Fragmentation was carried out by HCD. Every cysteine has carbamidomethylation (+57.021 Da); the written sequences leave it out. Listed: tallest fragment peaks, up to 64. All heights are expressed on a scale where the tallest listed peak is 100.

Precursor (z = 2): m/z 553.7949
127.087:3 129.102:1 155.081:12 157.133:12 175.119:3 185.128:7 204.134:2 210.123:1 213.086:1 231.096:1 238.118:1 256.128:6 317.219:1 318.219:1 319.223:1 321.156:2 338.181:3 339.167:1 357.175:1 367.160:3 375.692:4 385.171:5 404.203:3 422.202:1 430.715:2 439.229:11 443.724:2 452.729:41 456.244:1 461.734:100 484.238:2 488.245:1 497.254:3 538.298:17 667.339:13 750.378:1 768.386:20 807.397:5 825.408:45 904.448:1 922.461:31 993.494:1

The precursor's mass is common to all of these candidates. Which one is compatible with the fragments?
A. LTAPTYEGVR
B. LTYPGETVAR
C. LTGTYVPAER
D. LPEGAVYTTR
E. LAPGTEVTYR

E, sequence LAPGTEVTYR. Count of matched b and y ions: 3 for A, 3 for B, 3 for C, 3 for D and 12 for E.

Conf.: 0.99
Assigned peaks: 175.119: y1, 338.181: y2, 439.229: y3, 538.298: y4, 667.339: y5, 768.386: y6, 825.408: y7, 922.461: y8, 461.734: y8++, 993.494: y9, 497.254: y9++, 185.128: b2, 321.156: y2-NH3, 422.202: y3-NH3, 750.378: y6-H2O, 375.692: y6-H2O++, 807.397: y7-H2O, 404.203: y7-H2O++, 904.448: y8-H2O, 452.729: y8-H2O++, 488.245: y9-H2O++, 157.133: a2, 127.087: int. PG-CO, 155.081: int. PG, 213.086: int. TE-H2O, 231.096: int. TE, 238.118: int. PGT-H2O, 256.128: int. PGT, 385.171: int. PGTE, 484.238: int. PGTEV